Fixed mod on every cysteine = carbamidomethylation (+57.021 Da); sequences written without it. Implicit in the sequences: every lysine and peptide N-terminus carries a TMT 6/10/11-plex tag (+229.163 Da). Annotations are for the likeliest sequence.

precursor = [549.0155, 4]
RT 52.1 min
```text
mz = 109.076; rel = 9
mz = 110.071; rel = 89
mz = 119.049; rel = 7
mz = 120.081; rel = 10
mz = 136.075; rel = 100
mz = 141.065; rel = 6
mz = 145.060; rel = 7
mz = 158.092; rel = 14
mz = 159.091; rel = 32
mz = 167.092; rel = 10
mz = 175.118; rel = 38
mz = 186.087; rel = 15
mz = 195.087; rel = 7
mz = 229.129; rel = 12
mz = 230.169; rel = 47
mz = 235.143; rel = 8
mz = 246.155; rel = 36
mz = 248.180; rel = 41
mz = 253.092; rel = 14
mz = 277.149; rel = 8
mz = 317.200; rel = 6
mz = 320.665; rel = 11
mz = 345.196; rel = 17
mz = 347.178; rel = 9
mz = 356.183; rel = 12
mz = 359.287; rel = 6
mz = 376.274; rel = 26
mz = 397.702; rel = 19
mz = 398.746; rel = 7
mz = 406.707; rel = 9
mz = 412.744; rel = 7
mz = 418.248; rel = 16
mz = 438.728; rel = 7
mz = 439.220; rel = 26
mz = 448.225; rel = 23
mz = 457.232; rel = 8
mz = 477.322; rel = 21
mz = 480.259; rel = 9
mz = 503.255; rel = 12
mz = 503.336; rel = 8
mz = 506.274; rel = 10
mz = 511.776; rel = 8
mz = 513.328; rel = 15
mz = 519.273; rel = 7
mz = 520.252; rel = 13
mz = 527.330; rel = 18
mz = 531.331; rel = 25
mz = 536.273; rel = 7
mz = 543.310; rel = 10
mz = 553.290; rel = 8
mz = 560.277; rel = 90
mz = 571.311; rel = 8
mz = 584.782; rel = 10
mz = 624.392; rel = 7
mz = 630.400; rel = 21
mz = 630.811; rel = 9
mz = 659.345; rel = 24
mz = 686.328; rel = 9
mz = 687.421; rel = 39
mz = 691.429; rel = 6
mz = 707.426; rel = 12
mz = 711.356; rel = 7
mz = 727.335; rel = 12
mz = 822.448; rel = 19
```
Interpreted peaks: 136.075 -> imm(Y) | 560.277 -> y6 | 110.071 -> imm(H) | 230.169 -> cleaved tag | 175.118 -> y1 | 246.155 -> y2 | 159.091 -> imm(W) | 659.345 -> y7 | 448.225 -> b7-H2O++ | 397.702 -> b6-H2O++ | 345.196 -> b1 | 186.087 -> int(GQ) | 158.092 -> y1-NH3 | 229.129 -> y2-NH3 | 503.255 -> y5 | 356.183 -> b5++ | 320.665 -> b4++ | 584.782 -> b9-H2O++ | 406.707 -> b6++ | 686.328 -> b11++ | 347.178 -> b5-H2O++ | 277.149 -> b3++ | 553.290 -> b3 | 457.232 -> b7++ | 145.060 -> int(SG) | 711.356 -> b5 | 317.200 -> a1
Best match: N[+0.9840]AHSATTWSGQYVGGAEAR
P(correct): 99%
Modifications: deamidation on N1
Formula: C91[13C]4H142N27[15N]O32
Error: -5.5 ppm
Cleavages seen: 12 of 18
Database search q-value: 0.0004
Stretches of unproven order: A2-H3, W8-Q11, G15-E17

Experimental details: The biological source of the sample is Mus musculus. Recorded for this sample: material: CD4+ T cell blasts; extract: streptavidin affinity purification; mixed: p110δ-AviTag vs control pull-down, unstimulated vs TCR-stimulated. Cleavage enzyme: trypsin. Peptides were fragmented with HCD and the spectra were recorded on Q Exactive Plus.